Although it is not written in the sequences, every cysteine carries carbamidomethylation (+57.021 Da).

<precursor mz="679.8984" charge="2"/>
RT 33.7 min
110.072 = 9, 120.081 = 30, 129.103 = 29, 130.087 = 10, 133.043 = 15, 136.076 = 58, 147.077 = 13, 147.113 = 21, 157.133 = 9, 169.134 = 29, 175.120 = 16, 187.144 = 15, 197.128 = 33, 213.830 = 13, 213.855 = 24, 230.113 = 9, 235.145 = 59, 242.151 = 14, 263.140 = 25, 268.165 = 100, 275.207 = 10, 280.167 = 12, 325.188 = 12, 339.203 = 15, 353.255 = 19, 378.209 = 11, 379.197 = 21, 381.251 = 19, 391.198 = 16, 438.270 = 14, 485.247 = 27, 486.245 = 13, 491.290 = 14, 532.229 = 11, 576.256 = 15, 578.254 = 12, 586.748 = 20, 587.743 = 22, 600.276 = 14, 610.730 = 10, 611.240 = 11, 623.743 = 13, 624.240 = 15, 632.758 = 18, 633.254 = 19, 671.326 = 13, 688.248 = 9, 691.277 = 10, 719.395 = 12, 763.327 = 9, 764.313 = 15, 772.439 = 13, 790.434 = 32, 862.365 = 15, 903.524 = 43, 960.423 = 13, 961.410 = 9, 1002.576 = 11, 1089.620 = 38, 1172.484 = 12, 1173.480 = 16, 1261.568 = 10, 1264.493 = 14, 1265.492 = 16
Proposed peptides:
- VGISVIAVESEKK (99%)
Molecular formula: C60H107N15O20; Mass error: +0.4 ppm; Cleavages seen: 8 of 12; Protein match: Peroxisomal bifunctional enzyme (ehhadh, Q6NYL3); Protein's organism: Danio rerio; Neutral mass: 1357.782 Da
Fragment assignments: 129.103 = a2; 130.087 = y1-NH3; 147.113 = y1; 275.207 = y2; 339.203 = b4-H2O; 438.270 = b5-H2O; 491.290 = y4; 719.395 = y6; 790.434 = y7; 903.524 = y8; 1002.576 = y9; 1089.620 = y10

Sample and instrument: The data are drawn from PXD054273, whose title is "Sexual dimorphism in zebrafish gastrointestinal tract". The sample material stems from Danio rerio. Conditions of this sample: material: gastrointestinal tract. Protease: trypsin. Instrument: Q Exactive HF (fragmentation by HCD).